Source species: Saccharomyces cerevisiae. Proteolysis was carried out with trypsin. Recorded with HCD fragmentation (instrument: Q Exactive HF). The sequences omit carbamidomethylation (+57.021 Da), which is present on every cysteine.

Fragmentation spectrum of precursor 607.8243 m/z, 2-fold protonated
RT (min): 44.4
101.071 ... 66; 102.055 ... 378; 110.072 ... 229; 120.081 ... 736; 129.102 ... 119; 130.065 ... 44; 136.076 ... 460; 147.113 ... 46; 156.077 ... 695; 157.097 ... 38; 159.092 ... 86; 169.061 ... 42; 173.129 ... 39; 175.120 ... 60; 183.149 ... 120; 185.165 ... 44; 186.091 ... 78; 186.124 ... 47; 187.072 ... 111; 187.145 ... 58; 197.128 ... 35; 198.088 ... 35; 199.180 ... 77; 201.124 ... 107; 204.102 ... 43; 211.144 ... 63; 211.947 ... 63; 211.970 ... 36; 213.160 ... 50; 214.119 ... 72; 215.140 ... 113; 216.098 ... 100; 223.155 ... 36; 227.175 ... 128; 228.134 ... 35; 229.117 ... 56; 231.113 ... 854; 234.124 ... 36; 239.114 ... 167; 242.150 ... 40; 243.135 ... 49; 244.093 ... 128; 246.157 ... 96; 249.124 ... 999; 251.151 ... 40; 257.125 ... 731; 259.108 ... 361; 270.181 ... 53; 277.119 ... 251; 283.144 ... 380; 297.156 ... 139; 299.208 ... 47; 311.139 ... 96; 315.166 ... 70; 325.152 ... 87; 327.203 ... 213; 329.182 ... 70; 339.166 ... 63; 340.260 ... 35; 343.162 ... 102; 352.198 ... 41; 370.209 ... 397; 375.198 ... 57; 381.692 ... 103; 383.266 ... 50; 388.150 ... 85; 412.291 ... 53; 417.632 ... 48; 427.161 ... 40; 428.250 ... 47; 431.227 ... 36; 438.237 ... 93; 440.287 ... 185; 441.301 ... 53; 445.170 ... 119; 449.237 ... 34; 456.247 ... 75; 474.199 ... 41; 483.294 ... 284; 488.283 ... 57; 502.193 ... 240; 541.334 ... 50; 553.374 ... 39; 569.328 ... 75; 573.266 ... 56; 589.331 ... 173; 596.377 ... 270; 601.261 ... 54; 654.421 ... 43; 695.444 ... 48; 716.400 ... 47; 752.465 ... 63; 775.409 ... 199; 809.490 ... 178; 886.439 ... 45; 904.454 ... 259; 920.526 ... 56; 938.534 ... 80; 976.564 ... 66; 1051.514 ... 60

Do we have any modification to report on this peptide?
None.

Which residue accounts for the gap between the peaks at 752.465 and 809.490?
The gap amounts to 57.025; the matching residue is glycine (G) at residue mass 57.021.

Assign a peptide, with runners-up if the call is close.
EFEGGVIIITH (prob. 0.99)

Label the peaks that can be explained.
249.12 = a2 | 120.08 = Imm-F | 257.13 = y2 | 156.08 = y1 | 370.21 = y3 | 102.06 = a1 | 259.11 = b2-H2O | 483.29 = y4 | 596.38 = y5 | 277.12 = b2 | 502.19 = b5-H2O | 110.07 = Imm-H | 327.20 = GGVI internal | 809.49 = y8 | 239.11 = y2-H2O | 244.09 = EGG internal | 227.18 = II internal | 445.17 = b4-H2O | 129.10 = GV-CO internal | 215.14 = IT internal | 187.07 = EG internal | 343.16 = EGGV internal | 388.15 = b3-H2O | 938.53 = y9 | 199.18 = II-CO internal | 214.12 = GGV internal | 752.47 = y7 | 187.15 = IT-CO internal | 920.53 = y9-H2O | 601.26 = b6-H2O | 270.18 = GVI internal | 383.27 = GVII internal | 213.16 = VI internal | 695.44 = y6 | 185.17 = VI-CO internal | 169.06 = EG-H2O internal | 352.20 = y3-H2O | 157.10 = GV internal | 340.26 = III internal | 197.13 = IT-H2O internal

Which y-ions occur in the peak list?
y1, y2, y3, y4, y5, y6, y7, y8 and y9.

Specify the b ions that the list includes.
b2.

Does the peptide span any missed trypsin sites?
None present.